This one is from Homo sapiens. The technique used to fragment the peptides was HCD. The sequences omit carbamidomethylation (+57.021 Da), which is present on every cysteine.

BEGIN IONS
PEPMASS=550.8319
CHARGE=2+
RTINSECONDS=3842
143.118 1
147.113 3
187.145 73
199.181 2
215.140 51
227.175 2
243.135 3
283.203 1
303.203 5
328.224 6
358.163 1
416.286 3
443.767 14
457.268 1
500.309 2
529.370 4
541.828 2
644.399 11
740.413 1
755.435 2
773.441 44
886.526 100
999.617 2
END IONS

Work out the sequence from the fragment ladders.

The 2+ precursor at m/z 550.8319 corresponds to a neutral mass of 1099.649 Da.

y series | from C-terminus | start H2O + H+ (19.018):
y1 147.113: +128.095 = K
y ion 303.203: +156.090 = maybe R, or G + V; order not shown
y ion 416.286: +113.083 = L/I
y ion 529.370: +113.084 = L/I
y ion 644.399: +115.029 = D
y ion 773.441: +129.042 = E
y ion 886.526: +113.085 = L/I
y ion 999.617: +113.091 = L/I
MH+ - last y ion: 101.04 = T

Take a proton (1.007) as the start and read the b series from the N-terminus:
b2 215.140: +214.133 = maybe L/I + T; order not shown
b3 328.224: +113.084 = L/I
b4 457.268: +129.044 = E

Partial sequence: TLLEDLL{156.090}K. L = Leu or Ile.

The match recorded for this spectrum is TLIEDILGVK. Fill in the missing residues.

156.090 Da is GV, whose residues add up to 156.090.
Whole peptide: calculated 1099.649 Da, measured 1099.649.

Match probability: 0.99
Ion assignments: y8 = 886.526, a2 = 187.145, b2 = 215.140, y7 = 773.441, y8²⁺ = 443.767, y6 = 644.399, b3 = 328.224, y3 = 303.203, y5 = 529.370, internal-IE = 243.135, y4 = 416.286, y1 = 147.113, parent-H2O²⁺ = 541.828, y9²⁺ = 500.309, y9 = 999.617, internal-LI-CO = 199.181, internal-LI = 227.175, y7-H2O = 755.435, b4 = 457.268, internal-IED = 358.163